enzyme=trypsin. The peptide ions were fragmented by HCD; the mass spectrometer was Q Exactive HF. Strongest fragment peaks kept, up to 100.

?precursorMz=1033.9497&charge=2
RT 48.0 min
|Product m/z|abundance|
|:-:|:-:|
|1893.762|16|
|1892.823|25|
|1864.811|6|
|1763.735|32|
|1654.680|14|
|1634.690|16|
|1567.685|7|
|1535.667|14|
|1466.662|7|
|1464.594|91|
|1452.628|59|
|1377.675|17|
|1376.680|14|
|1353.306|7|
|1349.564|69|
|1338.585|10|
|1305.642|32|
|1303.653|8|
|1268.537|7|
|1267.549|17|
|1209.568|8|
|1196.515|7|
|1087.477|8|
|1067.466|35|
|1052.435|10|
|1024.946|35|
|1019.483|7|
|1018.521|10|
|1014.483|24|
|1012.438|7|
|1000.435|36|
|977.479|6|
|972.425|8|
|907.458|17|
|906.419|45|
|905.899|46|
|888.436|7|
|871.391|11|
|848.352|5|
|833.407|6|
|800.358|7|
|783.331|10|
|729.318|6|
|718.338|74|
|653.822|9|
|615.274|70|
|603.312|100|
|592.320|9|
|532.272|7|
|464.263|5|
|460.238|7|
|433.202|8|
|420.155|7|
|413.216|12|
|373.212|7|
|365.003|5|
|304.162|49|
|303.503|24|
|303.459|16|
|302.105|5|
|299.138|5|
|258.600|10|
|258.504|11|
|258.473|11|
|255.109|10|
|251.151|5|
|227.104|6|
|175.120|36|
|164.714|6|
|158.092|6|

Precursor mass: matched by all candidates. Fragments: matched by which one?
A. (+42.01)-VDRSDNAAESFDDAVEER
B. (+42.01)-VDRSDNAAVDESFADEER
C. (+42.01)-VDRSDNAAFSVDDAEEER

Candidate A, (+42.01)-VDRSDNAAESFDDAVEER.

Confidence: very high, 99%
Fragment assignments: 175.120 -> y1, 304.162 -> y2, 433.202 -> y3, 532.272 -> y4, 603.312 -> y5, 718.338 -> y6, 1067.466 -> y9, 1196.515 -> y10, 1267.549 -> y11, 1338.585 -> y12, 1452.628 -> y13, 1654.680 -> y15, 905.899 -> y16^2, 413.216 -> b3, 615.274 -> b5, 729.318 -> b6, 800.358 -> b7, 871.391 -> b8, 1000.435 -> b9, 1087.477 -> b10, 1349.564 -> b12, 1464.594 -> b13, 1634.690 -> b15, 1763.735 -> b16, 158.092 -> y1-NH3, 783.331 -> b7-NH3, 1024.946 -> parent-H2O^2